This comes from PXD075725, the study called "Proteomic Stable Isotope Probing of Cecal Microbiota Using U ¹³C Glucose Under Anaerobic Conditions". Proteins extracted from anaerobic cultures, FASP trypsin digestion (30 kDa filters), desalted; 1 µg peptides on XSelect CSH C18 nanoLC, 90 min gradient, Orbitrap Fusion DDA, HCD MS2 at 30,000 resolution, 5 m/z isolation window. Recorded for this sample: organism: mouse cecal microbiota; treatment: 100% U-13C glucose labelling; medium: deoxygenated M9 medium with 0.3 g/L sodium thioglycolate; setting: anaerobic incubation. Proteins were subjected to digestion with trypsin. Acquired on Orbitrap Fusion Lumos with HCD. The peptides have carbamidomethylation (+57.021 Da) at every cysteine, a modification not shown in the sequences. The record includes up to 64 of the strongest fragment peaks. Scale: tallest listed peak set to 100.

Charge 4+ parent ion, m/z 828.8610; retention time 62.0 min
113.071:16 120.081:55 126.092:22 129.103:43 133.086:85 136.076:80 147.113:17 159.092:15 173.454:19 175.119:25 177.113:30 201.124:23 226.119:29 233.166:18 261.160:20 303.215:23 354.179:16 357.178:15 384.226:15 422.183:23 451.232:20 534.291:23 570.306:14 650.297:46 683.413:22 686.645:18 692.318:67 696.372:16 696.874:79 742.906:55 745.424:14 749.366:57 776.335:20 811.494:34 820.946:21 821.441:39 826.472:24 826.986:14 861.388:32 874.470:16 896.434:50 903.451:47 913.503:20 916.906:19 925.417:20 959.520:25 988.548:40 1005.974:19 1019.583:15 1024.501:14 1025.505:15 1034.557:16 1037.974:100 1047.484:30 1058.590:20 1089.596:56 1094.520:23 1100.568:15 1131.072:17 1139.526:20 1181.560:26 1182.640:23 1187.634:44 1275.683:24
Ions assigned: y1 = 147.113, y14++ = 776.335, y16++ = 861.388, y17++ = 925.417, y19++ = 1037.974, y19+++ = 692.318, y20++ = 1094.520, y1-H2O = 129.103, y17-NH3++ = 916.906, y19-CH4SO++ = 1005.974, int. PQQ = 354.179, Imm-F = 120.081, Imm-Y = 136.076
Match: GMFSMMNYYLPQQGIASM(ox)HCSANTDKEGK, 0.60 / something unlisted, 0.40
Further peaks fit a co-eluting peptide: GNPTVEVDVILESGAR, 2+, precursor 828.43. Ions: y1 = 175.119, y7 = 745.424, y9 = 959.520, y10 = 1058.590, y11 = 1187.634